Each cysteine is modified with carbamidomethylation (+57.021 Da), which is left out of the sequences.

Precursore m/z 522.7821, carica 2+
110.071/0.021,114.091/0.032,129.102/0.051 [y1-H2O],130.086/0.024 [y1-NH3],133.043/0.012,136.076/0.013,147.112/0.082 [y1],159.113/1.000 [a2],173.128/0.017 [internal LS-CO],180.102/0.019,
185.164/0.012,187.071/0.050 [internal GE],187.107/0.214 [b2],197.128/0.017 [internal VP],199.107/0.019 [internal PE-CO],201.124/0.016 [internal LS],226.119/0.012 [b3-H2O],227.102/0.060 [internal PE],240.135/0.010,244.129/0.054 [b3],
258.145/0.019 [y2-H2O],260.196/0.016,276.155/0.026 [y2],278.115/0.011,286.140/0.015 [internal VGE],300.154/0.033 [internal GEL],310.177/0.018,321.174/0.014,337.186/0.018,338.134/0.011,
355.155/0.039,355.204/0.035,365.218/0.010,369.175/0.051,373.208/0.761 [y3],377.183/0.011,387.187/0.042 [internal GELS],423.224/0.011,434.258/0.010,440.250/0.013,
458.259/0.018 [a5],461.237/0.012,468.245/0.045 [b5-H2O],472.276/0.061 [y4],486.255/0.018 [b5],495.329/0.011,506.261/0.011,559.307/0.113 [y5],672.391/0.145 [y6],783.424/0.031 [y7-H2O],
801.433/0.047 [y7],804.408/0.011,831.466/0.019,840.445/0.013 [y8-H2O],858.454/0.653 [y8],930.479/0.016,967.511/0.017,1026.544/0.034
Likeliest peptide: SVGELSVPEK (0.99)
Formula: C45H77N11O17
Calculated monoisotopic mass: 1043.5499 Da
Mass error: -0.2 ppm
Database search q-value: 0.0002
Observed mass: 1043.550 Da
Residues whose order the peaks leave open: S1-V2

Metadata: The sample was digested using trypsin. Acquisition instrument: Orbitrap Fusion Lumos.